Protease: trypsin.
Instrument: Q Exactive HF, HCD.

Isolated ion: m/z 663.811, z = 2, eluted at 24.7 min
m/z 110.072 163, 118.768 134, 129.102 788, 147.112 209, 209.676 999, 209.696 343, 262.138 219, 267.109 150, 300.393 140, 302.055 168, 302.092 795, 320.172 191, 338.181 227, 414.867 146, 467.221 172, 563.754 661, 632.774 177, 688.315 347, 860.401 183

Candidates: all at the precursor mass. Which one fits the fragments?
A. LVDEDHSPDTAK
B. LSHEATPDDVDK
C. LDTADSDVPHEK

B, that is, LSHEATPDDVDK. The counts of b and y ions that match are 1 for A, 7 for B and 1 for C.

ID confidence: almost certain, 99%
Peaks accounted for:
110.072  imm. H
129.102  y1-H2O
147.112  y1
262.138  y2
320.172  b3-H2O
338.181  b3
467.221  b4
563.754  y10²⁺
688.315  y6
860.401  y8